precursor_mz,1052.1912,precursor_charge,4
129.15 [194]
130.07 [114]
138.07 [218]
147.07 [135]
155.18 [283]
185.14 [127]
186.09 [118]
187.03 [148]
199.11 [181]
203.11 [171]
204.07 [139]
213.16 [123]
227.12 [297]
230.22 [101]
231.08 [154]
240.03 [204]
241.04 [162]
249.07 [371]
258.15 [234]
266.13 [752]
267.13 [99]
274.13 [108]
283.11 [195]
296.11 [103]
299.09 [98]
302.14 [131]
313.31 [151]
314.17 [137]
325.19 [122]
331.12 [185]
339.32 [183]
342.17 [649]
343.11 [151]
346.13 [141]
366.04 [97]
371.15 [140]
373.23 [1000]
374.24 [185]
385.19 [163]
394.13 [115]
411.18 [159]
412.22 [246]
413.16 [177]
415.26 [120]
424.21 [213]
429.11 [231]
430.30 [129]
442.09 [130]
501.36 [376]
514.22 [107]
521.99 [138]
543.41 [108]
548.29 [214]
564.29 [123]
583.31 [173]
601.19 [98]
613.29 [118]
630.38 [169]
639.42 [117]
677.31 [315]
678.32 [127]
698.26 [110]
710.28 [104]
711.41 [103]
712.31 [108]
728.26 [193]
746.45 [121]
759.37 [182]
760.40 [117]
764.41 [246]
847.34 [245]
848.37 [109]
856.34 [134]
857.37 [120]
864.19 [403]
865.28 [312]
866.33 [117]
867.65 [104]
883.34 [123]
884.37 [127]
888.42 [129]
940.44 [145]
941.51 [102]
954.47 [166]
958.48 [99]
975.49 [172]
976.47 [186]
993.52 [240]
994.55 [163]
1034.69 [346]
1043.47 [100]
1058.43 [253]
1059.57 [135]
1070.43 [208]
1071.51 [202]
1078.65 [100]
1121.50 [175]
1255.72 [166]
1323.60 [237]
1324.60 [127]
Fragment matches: 129.15 -> y1-H2O, 147.07 -> y1, 249.07 -> b2-NH3, 258.15 -> y2-H2O, 266.13 -> b2, 339.32 -> b6²⁺, 346.13 -> b3-NH3, 373.23 -> y3, 374.24 -> y3 13C, 501.36 -> y4, 548.29 -> b5, 630.38 -> y5, 677.31 -> b6, 678.32 -> b6 13C, 759.37 -> y6, 764.41 -> b7, 884.37 -> b16²⁺, 888.42 -> y7, 958.48 -> y8-NH3, 975.49 -> y8, 976.47 -> b9-NH3, 993.52 -> b9, 994.55 -> b9 13C, 1034.69 -> y19-H2O²⁺, 1043.47 -> y19²⁺, 1121.50 -> b10, 1323.60 -> b12 or b24²⁺
Ranking:
1) HQPGQESTQQSDVTEDGES[Phospho]PEDPSGTEGQLSEEEKPEK - 0.80
2) HQPGQESTQQSDVT[Phospho]EDGESPEDPSGTEGQLSEEEKPEK - 0.10
Source protein: Seipin (Bscl2, Q9Z2E9)
Residues: 291-328

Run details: This sample is of Mus musculus origin. The peptides were measured on Orbitrap Fusion Lumos. MS2 resolution: low (0.5 m/z tolerance).